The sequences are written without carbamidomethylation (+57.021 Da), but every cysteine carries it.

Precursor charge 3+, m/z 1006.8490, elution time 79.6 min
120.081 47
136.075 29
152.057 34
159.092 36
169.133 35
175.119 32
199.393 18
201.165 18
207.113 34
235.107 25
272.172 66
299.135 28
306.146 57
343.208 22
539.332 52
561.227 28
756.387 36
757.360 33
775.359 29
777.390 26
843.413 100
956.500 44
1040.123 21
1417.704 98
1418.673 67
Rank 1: SFAASDLTILEGPVSLPNSYLSGCPVAPR 0.90
Mods: only the fixed ones
Chemical formula: C134H212N34O43S
Mass error: +2.8 ppm
Matched intensity: 72%
Cleavages seen: 10 of 28
Protein: Uncharacterized protein (PROFUN_12677, A0A2P6N725)
Location: 331-359
Species: Planoprotostelium fungivorum
Neutral mass: 3017.525 Da
Peptide ends: one end was not made by the enzyme
Order taken from the database: S1-F2, A4-L16, P17-Y20, G23-C24, P25-V26
Fragment assignments: 120.081 = immonium F, 136.075 = immonium Y, 175.119 = y1, 207.113 = a2, 235.107 = b2, 272.172 = y2, 299.135 = internal PNS, 306.146 = b3, 343.208 = y3, 539.332 = y5, 561.227 = b6-H2O, 756.387 = y7, 775.359 = b8-H2O, 843.413 = y8, 956.500 = y9, 1417.704 = y13

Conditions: Protease: trypsin. Source instrument: Q Exactive HF.